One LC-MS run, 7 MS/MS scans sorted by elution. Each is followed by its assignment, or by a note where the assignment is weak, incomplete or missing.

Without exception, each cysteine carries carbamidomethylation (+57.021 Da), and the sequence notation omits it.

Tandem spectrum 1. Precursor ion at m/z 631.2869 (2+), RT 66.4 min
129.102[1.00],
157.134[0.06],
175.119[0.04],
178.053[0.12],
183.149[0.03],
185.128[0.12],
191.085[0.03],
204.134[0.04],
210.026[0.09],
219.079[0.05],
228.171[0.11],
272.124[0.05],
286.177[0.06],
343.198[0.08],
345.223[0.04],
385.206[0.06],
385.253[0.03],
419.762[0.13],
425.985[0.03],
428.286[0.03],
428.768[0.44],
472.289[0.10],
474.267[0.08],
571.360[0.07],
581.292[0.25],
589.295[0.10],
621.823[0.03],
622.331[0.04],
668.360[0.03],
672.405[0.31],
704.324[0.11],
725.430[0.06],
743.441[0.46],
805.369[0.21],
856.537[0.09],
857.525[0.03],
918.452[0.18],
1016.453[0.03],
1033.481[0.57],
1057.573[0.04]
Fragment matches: no assignments
Suggested sequence: unassigned
A peptide near this m/z would explain some peaks: VKDLTDDELGR, charge 2, m/z 630.82; its peaks: y1+ 175.119, b2+ 228.171, b3+ 343.198, y3+ 345.223, y4+ 474.267, y5+ 589.295, y6+ 704.324, y7+ 805.369, y8+ 918.452, y9+ 1033.481

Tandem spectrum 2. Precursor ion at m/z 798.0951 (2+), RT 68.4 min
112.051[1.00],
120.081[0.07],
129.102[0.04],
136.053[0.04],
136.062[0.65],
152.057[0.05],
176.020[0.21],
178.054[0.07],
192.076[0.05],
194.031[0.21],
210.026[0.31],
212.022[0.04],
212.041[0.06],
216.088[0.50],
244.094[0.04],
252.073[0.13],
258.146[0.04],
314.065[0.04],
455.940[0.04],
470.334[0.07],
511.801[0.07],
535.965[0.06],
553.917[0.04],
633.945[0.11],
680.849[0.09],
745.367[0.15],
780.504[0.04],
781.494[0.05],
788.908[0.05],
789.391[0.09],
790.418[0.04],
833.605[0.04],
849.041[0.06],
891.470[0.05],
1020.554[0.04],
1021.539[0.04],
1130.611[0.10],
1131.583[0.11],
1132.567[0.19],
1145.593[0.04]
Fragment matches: no assignments
Suggested sequence: unidentified

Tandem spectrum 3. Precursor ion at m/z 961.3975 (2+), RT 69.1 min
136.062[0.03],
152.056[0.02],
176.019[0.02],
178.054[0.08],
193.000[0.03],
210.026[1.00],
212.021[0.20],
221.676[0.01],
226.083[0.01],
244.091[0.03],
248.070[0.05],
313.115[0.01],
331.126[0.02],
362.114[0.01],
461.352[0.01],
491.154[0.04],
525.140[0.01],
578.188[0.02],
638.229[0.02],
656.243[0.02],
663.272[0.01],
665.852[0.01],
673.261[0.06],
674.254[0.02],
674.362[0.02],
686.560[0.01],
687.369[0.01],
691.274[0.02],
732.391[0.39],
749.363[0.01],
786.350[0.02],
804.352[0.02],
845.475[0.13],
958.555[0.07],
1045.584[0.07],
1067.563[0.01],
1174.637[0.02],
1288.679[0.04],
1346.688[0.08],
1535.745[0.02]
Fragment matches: no assignments
Suggested sequence: not identified

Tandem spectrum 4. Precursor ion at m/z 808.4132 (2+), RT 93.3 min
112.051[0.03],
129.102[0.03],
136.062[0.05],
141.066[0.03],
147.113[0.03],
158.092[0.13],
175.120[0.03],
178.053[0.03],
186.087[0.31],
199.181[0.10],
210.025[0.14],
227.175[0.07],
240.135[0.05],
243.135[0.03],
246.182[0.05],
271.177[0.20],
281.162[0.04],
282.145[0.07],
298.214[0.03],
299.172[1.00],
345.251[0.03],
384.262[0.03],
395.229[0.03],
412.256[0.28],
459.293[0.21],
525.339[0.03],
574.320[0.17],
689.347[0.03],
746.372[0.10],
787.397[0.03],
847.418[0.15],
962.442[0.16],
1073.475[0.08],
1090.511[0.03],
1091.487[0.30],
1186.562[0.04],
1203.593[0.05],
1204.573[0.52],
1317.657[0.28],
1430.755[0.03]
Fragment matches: no assignments
Suggested sequence: unassigned

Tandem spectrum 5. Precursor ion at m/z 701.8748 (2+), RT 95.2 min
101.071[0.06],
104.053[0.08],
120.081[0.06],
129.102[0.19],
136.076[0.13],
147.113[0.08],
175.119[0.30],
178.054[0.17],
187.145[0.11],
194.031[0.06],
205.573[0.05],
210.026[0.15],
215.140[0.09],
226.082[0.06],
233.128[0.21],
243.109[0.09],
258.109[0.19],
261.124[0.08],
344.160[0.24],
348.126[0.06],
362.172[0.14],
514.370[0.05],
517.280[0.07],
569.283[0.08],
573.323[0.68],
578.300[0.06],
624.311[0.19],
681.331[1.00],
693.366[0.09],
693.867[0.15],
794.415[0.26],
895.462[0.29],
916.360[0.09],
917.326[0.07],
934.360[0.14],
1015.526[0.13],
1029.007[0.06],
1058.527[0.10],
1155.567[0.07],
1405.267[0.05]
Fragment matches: no assignments
Suggested sequence: not identified

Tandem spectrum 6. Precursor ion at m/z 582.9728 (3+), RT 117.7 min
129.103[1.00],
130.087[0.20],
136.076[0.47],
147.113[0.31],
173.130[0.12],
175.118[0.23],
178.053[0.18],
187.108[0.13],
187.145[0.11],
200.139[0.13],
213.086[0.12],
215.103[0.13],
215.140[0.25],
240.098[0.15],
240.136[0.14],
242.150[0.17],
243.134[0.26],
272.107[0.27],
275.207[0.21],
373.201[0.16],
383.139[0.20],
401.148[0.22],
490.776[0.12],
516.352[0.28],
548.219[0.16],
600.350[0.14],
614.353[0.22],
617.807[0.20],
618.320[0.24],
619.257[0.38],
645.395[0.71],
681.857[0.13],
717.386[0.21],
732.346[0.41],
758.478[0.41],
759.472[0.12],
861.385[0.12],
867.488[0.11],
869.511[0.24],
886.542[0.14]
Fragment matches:
  175.118 y1+
  187.108 a2+
  215.103 b2+
  373.201 y6++
  617.807 y11++
  681.857 y12++
  717.386 b7+
Suggested sequence: VDVAKGFGIDEDVARR
Confidence: moderate, 75%
Lower-ranked matches: none in contention

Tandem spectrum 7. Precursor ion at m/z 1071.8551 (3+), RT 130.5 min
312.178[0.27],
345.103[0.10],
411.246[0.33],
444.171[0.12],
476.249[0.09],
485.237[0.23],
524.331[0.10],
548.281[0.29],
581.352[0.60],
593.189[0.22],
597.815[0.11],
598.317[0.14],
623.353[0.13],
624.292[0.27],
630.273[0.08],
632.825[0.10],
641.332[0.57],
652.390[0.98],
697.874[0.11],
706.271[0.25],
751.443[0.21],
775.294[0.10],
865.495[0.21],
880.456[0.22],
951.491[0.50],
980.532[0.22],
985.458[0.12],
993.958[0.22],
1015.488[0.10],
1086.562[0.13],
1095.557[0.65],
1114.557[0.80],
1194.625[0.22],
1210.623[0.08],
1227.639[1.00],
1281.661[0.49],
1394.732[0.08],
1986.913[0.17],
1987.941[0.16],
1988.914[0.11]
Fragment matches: no assignments
Suggested sequence: no peptide assigned

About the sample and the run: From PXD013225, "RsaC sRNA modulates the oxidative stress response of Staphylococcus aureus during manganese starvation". Organism of origin: Staphylococcus aureus. The study examines how the atypical small RNA RsaC of Staphylococcus aureus controls the oxidative stress response, manganese import and nutritional immunity. Label-free proteomics compared cytoplasmic proteins of tested strains grown for 6 h in BHI or in manganese-depleted (chelex-treated) BHI with or without added MnCl2. The sample: material: cytoplasmic proteins; method: label-free nanoLC-MS/MS. Proteolysis was carried out with trypsin.